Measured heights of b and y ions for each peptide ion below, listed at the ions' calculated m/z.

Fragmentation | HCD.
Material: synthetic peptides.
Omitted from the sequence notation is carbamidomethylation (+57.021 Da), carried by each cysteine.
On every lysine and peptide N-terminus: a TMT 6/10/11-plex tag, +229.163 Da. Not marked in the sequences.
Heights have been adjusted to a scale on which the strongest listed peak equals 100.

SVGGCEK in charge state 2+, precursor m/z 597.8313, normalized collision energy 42
317.2022/100 (b1)
376.2757/74 (y1)
779.3919/67 (y5)
416.2707/41 (b2)
878.4603/36 (y6)
819.3868/32 (b6)
505.3183/28 (y2)
473.2921/27 (b3)
690.3442/24 (b5)
722.3704/22 (y4)
530.3136/19 (b4)
665.3490/14 (y3)

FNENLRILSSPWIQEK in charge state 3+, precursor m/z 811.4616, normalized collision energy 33
633.3769/100 (y3)
376.2757/92 (y1)
1029.5930/81 (y6)
505.3183/60 (y2)
746.4610/59 (y4)
843.9619/53 (b12^2+)
734.3671/43 (b4)
502.2798/37 (b6^2+)
1029.0546/36 (b15^2+)
620.3242/26 (b3)
377.2386/25 (b1)
702.3959/24 (b10^2+)
847.4511/23 (b5)
900.5039/22 (b13^2+)
932.5403/21 (y5)
1116.6364/21 (b7)
615.3638/20 (b8^2+)
964.5332/20 (b14^2+)
491.2816/19 (b2)
1028.5731/17 (y15^2+)
515.3002/15 (y6^2+)
1203.6571/15 (y8)
1316.7524/14 (b9)
750.9222/13 (b11^2+)
907.0303/13 (y13^2+)
1403.7844/13 (b10)
658.8798/11 (b9^2+)
253.1628/10 (y2^2+)
558.8218/9 (b7^2+)
1429.8252/9 (y10)
1003.5522/7 (b6)
793.4668/6 (y11^2+)
1229.7203/6 (b8)
971.5516/5 (y14^2+)
1686.9165/5 (b12)
850.0089/4 (y12^2+)
1800.0006/4 (b13)
317.1921/2 (y3^2+)

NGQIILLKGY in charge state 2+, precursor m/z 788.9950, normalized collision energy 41
529.2932/100 (b3)
642.3773/84 (b4)
755.4613/74 (b5)
868.5453/55 (b6)
596.3605/34 (y3)
822.5287/27 (y5)
344.2131/25 (b1)
709.4446/25 (y4)
401.2346/23 (b2)
981.6295/20 (b7)
935.6127/18 (y6)
669.9473/7 (b8^2+)
1048.6968/5 (y7)
1233.7769/3 (y9)
698.4580/2 (b9^2+)

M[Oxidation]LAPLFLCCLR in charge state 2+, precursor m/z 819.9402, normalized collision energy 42
175.1190/100 (y1)
1078.5536/87 (y8)
377.2056/59 (b1)
1149.5907/39 (y9)
561.3268/32 (b3)
448.2337/29 (y3)
288.2030/27 (y2)
490.2897/24 (b2)
1262.6748/24 (y10)
608.2643/22 (y4)
868.4168/21 (y6)
771.4636/19 (b5)
721.3484/16 (y5)
981.5009/11 (y7)
918.5320/10 (b6)

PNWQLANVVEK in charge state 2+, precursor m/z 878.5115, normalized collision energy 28
376.2757/100 (y1)
505.3183/55 (y2)
755.4038/54 (b4)
888.5352/54 (y6)
868.4879/48 (b5)
604.3867/43 (y3)
627.3452/35 (b3)
817.4981/35 (y5)
939.5250/33 (b6)
441.2659/32 (b2)
1001.6193/31 (y7)
1129.6779/25 (y8)
1152.6364/24 (b8)
1380.7473/24 (b10)
703.4551/22 (y4)
1053.5679/20 (b7)
1251.7047/16 (b9)
1315.7572/8 (y9)

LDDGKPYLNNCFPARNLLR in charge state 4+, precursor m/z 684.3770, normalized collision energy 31
721.4000/100 (y16^3+)
573.3082/53 (b3)
494.2974/45 (b5^2+)
175.1190/35 (y1)
854.1297/35 (b18^3+)
874.9557/27 (b11^2+)
874.4567/23 (y14^2+)
759.7423/22 (y17^3+)
680.8975/19 (b8^2+)
458.2812/14 (b2)
816.4351/14 (b17^3+)
624.3555/12 (b7^2+)
737.9189/9 (b9^2+)
794.9404/7 (b10^2+)
798.0846/7 (y18^3+)
948.4899/6 (b12^2+)
493.7983/5 (y8^2+)
778.7404/5 (b16^3+)
343.2543/4 (b1)
420.2641/3 (y7^2+)
740.7261/3 (b15^3+)
515.3300/2 (y4)
542.8238/2 (b6^2+)
630.8351/2 (y10^2+)
687.8566/2 (y11^2+)
702.3928/2 (y15^3+)
288.2030/1 (y2)
401.2871/1 (y3)
573.8137/1 (y9^2+)
744.3986/1 (y12^2+)
825.9303/1 (y13^2+)

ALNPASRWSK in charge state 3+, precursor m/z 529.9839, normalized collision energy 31
528.3343/100 (b3)
530.8087/94 (y7^2+)
649.3871/71 (y3)
470.2823/60 (b7^2+)
463.3078/58 (y2)
376.2757/29 (y1)
644.3722/29 (y9^2+)
301.2073/24 (b1)
414.2914/18 (b2)
587.8301/17 (y8^2+)
696.4242/17 (b5)
783.4562/9 (b6)
606.8380/7 (b9^2+)
403.2477/6 (y4^2+)
325.1972/5 (y3^2+)
446.7637/4 (y5^2+)
563.3220/4 (b8^2+)
1060.6101/4 (y7)
482.2823/2 (y6^2+)

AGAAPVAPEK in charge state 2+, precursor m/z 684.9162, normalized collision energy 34
869.5294/100 (y6)
500.3030/91 (b4)
602.3711/83 (y3)
429.2659/48 (b3)
767.4613/39 (b7)
673.4082/38 (y4)
696.4242/31 (b6)
376.2757/29 (y1)
940.5665/19 (y7)
301.2073/18 (b1)
1068.6251/18 (y9)
358.2288/16 (b2)
993.5566/11 (b9)
1011.6036/4 (y8)

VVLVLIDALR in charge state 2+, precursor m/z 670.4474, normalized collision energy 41
359.2401/100 (y3)
175.1190/70 (y1)
640.4595/69 (b4)
329.2386/59 (b1)
541.3911/58 (b3)
428.3070/47 (b2)
753.5436/40 (b5)
1011.6561/27 (y9)
912.5877/18 (y8)
981.6546/16 (b7)
799.5036/13 (y7)
700.4352/11 (y6)
474.2671/7 (y4)
288.2030/6 (y2)
587.3511/5 (y5)
866.6276/4 (b6)
1052.6917/3 (b8)